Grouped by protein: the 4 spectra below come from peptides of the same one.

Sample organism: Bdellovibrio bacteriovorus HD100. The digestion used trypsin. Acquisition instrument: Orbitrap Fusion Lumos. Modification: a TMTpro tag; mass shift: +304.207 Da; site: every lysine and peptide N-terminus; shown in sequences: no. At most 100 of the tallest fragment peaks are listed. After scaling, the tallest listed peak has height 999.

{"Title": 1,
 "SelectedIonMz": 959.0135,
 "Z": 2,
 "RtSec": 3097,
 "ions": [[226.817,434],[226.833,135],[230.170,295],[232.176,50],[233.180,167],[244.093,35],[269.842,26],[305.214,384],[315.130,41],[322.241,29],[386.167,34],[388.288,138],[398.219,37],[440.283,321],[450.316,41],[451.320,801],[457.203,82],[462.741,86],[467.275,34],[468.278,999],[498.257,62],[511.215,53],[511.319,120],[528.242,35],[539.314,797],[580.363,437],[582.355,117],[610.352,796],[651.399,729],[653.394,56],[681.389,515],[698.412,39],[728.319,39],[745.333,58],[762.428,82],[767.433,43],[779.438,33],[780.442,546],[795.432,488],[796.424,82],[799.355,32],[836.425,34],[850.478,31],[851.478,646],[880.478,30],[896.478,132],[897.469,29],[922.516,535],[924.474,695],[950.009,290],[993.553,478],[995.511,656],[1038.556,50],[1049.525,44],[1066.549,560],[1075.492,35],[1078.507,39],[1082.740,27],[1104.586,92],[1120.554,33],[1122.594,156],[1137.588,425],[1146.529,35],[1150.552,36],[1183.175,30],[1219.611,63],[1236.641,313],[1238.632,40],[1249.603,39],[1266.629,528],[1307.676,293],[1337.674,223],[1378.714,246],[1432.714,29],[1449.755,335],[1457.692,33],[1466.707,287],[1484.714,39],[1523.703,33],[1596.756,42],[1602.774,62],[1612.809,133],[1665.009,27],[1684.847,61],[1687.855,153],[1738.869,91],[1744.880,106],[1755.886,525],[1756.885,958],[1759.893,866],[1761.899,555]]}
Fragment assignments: 244.093 = NE internal | 305.214 = whole tag | 315.130 = ANE internal | 386.167 = AANE internal | 440.283 = a1 | 451.320 = y1 | 468.278 = b1 | 511.319 = a2 | 539.314 = b2 | 580.363 = y2 | 582.355 = a3 | 610.352 = b3 | 651.399 = y3 | 653.394 = a4 | 681.389 = b4 | 762.428 = y4-H2O | 767.433 = a5 | 780.442 = y4 | 795.432 = b5 | 851.478 = y5 | 896.478 = a6 | 922.516 = y6 | 924.474 = b6 | 950.009 = prec-H2O^2 | 993.553 = y7 | 995.511 = b7 | 1038.556 = a8 | 1049.525 = b8-NH3 | 1066.549 = b8 | 1104.586 = y8-H2O | 1120.554 = b9-NH3 | 1122.594 = y8 | 1137.588 = b9 | 1219.611 = y9-NH3 | 1236.641 = y9 | 1238.632 = a10 | 1249.603 = b10-NH3 | 1266.629 = b10 | 1307.676 = y10 | 1337.674 = b11 | 1378.714 = y11 | 1432.714 = y12-NH3 | 1449.755 = y12 | 1466.707 = b12
First choice: YAAANEAAAEAEK (secure)

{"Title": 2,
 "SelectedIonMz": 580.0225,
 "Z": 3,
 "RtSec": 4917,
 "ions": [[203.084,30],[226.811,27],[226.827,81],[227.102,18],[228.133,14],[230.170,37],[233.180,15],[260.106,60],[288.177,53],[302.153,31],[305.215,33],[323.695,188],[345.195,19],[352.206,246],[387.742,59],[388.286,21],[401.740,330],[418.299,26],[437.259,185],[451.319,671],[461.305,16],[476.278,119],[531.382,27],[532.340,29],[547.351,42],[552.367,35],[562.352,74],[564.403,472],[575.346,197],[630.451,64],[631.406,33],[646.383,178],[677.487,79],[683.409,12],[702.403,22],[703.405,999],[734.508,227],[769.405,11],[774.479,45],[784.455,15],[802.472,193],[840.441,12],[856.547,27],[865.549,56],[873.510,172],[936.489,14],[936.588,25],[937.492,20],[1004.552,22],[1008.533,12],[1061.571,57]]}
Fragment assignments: 203.084 = AM internal | 228.133 = VAG internal | 260.106 = AMG internal | 302.153 = VAM internal | 305.215 = whole tag | 451.319 = y1 | 476.278 = b2 | 547.351 = a3 | 564.403 = y2 | 575.346 = b3 | 646.383 = b4 | 677.487 = y3 | 703.405 = b5 | 734.508 = y4 | 774.479 = a6 | 784.455 = b6-H2O | 802.472 = b6 | 865.549 = y5 | 873.510 = b7 | 936.588 = y6 | 1004.552 = b8 | 1061.571 = b9
First choice: GNVAGVAMGLIK (secure)

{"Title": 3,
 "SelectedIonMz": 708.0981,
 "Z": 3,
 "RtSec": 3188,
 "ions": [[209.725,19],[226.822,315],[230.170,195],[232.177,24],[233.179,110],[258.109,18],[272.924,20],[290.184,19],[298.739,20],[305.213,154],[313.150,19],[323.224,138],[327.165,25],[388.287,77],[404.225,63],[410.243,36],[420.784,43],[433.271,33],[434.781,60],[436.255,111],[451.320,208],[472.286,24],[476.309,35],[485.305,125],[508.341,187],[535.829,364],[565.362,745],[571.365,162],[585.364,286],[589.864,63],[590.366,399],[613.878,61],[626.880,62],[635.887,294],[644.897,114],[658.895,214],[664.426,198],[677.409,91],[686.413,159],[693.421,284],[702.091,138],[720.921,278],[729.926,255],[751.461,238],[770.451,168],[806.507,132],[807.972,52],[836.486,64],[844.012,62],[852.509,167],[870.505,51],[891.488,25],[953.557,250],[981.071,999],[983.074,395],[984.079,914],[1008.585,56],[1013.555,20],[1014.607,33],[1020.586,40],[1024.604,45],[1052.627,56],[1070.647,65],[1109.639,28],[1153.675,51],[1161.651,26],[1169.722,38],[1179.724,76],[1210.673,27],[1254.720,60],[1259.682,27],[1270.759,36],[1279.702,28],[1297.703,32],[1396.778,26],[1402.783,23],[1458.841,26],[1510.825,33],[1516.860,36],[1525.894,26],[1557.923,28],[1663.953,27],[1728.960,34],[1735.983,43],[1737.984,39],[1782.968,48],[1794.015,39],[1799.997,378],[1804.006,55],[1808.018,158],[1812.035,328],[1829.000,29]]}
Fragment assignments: 305.213 = whole tag | 434.781 = b2^2 | 436.255 = b1 | 451.320 = y1 | 485.305 = b3^2 | 508.341 = y2 | 535.829 = b4^2 | 565.362 = y3 | 585.364 = b5^2 | 626.880 = b6-H2O^2 | 635.887 = b6^2 | 664.426 = y4 | 677.409 = b7-H2O^2 | 686.413 = b7^2 | 702.091 = prec-H2O^3 | 720.921 = b8-H2O^2 | 729.926 = b8^2 | 751.461 = y5 | 770.451 = b9-H2O^2 | 807.972 = b10^2 | 836.486 = b11^2 | 844.012 = y11^2 | 852.509 = y6 | 953.557 = y7 | 1052.627 = y8 | 1070.647 = b4 | 1153.675 = y9 | 1169.722 = b5 | 1254.720 = y10 | 1270.759 = b6 | 1458.841 = b8 | 1557.923 = b9
First choice: MKTTVTTSVGGK (secure)

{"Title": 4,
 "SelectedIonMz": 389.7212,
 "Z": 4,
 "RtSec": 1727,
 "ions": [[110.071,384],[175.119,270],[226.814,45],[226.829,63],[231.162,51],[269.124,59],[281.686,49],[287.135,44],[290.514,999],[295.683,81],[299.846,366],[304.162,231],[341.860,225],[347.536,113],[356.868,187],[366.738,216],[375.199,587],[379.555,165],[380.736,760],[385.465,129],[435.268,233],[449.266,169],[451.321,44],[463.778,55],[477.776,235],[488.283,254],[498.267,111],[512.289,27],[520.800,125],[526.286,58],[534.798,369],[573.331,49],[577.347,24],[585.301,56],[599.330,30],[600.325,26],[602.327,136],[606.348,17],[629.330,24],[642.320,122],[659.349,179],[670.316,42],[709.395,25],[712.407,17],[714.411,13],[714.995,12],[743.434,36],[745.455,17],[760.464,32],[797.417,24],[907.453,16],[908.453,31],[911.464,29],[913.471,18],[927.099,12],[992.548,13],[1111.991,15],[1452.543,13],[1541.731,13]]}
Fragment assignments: 110.071 = imm(H) | 175.119 = y1 | 231.162 = b1^2 | 287.135 = y2-NH3 | 295.683 = b2^2 | 299.846 = b5^3 | 304.162 = y2 | 356.868 = b7^3 | 375.199 = y3 | 380.736 = b4^2 | 385.465 = prec-NH3^4 | 449.266 = b5^2 | 477.776 = b6^2 | 488.283 = y4 | 526.286 = b7-NH3^2 | 534.798 = b7^2 | 573.331 = b2-NH3 | 585.301 = y5-NH3 | 602.327 = y5 | 642.320 = y6-NH3 | 659.349 = y6 | 743.434 = b4-NH3 | 760.464 = b4
First choice: REIGHGNLAER (secure)

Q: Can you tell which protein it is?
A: Polyribonucleotide nucleotidyltransferase (pnp, Q6MMS2).

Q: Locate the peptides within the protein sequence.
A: MKTTVTTSVGGK (1-12), YAAANEAAAEAEK (265-277), REIGHGNLAER (402-412), GNVAGVAMGLIK (462-473).

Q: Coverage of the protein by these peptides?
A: The sequence coverage is 48 of 697 residues, equal to 7%.